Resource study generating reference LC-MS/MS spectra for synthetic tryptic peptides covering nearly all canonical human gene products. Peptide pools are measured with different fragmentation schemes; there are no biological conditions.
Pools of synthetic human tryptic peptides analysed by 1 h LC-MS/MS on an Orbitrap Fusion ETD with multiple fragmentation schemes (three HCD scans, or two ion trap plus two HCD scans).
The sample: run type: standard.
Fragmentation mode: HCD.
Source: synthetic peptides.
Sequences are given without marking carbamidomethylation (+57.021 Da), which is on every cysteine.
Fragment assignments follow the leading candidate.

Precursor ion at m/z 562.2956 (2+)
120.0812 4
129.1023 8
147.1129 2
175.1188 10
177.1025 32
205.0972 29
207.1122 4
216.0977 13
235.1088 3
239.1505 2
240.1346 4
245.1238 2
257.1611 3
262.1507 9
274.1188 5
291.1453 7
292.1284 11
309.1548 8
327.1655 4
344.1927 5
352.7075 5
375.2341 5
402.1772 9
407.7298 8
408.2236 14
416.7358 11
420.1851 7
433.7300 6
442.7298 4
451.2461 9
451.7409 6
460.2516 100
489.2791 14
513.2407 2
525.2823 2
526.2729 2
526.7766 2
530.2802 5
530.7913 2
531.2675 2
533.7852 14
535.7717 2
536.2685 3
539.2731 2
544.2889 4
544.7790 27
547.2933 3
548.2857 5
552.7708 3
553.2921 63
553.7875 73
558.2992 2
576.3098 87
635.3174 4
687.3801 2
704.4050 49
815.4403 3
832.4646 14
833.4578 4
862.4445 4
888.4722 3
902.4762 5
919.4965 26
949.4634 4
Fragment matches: immonium F at 120.08; y1 at 175.12; a2 at 177.10; b2 at 205.10; internal FS-CO at 207.11; internal SQ at 216.10; internal FS at 235.11; y2-NH3 at 245.12; internal QK at 257.16; y2 at 262.15; b3-H2O at 274.12; b3 at 292.13; b6-H2O 2+ at 309.15; y6-NH3 2+ at 344.19; y6 2+ at 352.71; y3 at 375.23; b4-H2O at 402.18; y7-H2O 2+ at 407.73; y7-NH3 2+ at 408.22; y7 2+ at 416.74; b4 at 420.19; y8-H2O 2+ at 451.25; y8-NH3 2+ at 451.74; y8 2+ at 460.25; y4 at 489.28; y9 2+ at 533.79; b5 at 548.29; parent-H2O 2+ at 553.29; parent-NH3 2+ at 553.79; y5-H2O at 558.30; y5 at 576.31; b6 at 635.32; y6-NH3 at 687.38; y6 at 704.41; y7-NH3 at 815.44; y7 at 832.46; b8 at 862.44; y8-NH3 at 902.48; y8 at 919.50
Call: GFSQKSNLSR (very strong)
Modified residues: none
Matched intensity: 86%
Order taken from the database: none